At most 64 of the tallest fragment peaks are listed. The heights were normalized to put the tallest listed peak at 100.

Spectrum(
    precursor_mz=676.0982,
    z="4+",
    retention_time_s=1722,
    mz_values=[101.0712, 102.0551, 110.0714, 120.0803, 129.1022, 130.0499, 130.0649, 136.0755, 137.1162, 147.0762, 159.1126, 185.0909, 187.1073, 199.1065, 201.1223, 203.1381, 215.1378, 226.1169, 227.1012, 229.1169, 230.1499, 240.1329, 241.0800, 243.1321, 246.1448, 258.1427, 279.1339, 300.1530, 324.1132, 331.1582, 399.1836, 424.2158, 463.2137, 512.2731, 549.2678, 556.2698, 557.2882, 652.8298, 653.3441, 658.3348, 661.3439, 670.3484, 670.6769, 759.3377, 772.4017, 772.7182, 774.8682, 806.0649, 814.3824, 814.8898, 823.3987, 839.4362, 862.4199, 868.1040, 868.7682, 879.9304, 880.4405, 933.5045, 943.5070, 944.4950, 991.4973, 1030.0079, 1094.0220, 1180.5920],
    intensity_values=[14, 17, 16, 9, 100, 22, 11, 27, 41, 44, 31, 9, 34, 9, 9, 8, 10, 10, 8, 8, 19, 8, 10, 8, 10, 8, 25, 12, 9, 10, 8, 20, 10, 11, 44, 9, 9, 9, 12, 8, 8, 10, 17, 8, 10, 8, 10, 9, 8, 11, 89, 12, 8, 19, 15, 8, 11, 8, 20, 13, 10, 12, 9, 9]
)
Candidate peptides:
  VSVTKEGLELPEDEEEKKKQEEK [high, 90%]
Mods: none
Elemental formula: C115H193N29O45
Monoisotopic mass: 2700.3705 Da
Precursor error: -2.5 ppm
Source protein: Heat shock protein HSP 90-alpha (HSP90AA1, P07900)
Neutral mass: 2700.364 Da
Labelled peaks: 101.07: Q immonium, 102.06: E immonium, 129.10: y1-H2O, 130.06: y2-NH3++, 159.11: a2, 187.11: b2, 258.14: y2-H2O, 300.15: internal EGL, 549.27: y13+++, 652.83: y10++, 661.34: y5, 772.40: y19+++, 774.87: y12++, 806.06: y20+++, 814.38: y13-H2O++, 814.89: y13-NH3++, 823.40: y13++, 868.10: y22+++, 879.93: y14++, 943.51: b9, 1094.02: y18++

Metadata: The material is from Homo sapiens. The sample: material: cell lysate; method: SILAC, Q Exactive; silac pair: MCF-10A vs MCF-7. The fragments were produced by HCD.